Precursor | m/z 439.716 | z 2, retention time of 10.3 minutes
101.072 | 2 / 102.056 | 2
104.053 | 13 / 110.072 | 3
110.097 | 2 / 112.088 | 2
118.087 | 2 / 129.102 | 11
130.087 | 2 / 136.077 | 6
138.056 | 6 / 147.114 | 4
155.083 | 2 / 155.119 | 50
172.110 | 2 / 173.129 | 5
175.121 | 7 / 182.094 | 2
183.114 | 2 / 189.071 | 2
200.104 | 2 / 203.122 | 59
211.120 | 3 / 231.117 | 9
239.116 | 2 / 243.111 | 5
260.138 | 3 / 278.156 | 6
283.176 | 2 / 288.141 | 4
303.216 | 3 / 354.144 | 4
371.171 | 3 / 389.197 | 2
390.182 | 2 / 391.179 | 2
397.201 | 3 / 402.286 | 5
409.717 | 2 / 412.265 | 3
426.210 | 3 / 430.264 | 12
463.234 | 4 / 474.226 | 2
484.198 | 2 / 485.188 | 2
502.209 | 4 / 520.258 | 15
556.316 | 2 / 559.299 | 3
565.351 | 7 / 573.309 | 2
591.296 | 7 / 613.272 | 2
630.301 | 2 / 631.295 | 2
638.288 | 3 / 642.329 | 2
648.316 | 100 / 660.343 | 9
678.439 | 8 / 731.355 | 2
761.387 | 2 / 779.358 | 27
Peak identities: 175.121 = y1 +R | 591.296 = y5 | 648.316 = y6 +G | 779.358 = y7 +M | 390.182 = y7++ | 231.117 = b2 +VM | 288.141 = b3 +G | 630.301 = y6-H2O | 631.295 = y6-NH3 | 203.122 = a2 | 189.071 = MG internal | 102.056 = immonium E | 104.053 = immonium M | 112.088 = immonium R-NH3
Candidate sequences:
1. VMGEGMVR: strong, 90%
PTMs: none | Molecular formula: C35H63N11O11S2 | Share of listed intensity explained: 50% | Cleavages seen: 4 of 7 | Residues whose order the peaks leave open: E4-V7

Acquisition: Origin (species): Desulfofundulus sp. TPOSR. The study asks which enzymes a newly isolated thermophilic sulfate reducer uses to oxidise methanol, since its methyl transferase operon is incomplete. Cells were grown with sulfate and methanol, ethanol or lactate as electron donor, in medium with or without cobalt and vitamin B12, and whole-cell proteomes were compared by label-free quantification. Recorded for this sample: strain: TPOSR (DSM 110707); genome: GCF_011393055.1; material: cells; treatment: lactate (20 mM) as electron donor; time: mid-exponential phase. Digestion of the proteins employed trypsin. Instrument: Orbitrap Exploris 480 (fragmentation by HCD).